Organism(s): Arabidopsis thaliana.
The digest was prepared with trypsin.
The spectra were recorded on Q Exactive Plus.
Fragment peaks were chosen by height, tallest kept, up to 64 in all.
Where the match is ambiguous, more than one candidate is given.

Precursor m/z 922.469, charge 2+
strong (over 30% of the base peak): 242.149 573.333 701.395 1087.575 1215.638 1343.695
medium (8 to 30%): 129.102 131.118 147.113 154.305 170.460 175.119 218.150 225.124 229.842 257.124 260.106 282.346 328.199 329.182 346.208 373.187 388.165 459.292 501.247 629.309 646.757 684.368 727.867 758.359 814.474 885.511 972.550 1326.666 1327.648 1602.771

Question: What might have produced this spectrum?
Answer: LQMQQQDSAIQNLQAK
How sure: 99%
Next best: none close

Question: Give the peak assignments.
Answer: y1 at 147.113 | y2 at 218.150 | y3 at 346.208 | y4 at 459.292 | y5 at 573.333 | y6 at 701.395 | y7 at 814.474 | y8 at 885.511 | y9 at 972.550 | y10 at 1087.575 | y11 at 1215.638 | y12 at 1343.695 | y14 at 1602.771 | b2 at 242.149 | b3 at 373.187 | b4 at 501.247 | b5 at 629.309 | y1-H2O at 129.102 | y3-H2O at 328.199 | y3-NH3 at 329.182 | y6-NH3 at 684.368 | y12-NH3 at 1326.666 | y13-NH3++ at 727.867 | b2-NH3 at 225.124 | internal-QQ at 257.124 | internal-QM at 260.106 | internal-QMQ at 388.165

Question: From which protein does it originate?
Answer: Kinesin-like protein KIN-14A (KIN14A, Q9LX99), residues 566 to 581; the same sequence is also encoded elsewhere (other genes: 4).

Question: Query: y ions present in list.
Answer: y1, y2, y3, y4, y5, y6, y7, y8, y9, y10, y11, y12 and y14.

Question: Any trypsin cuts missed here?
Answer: No, none.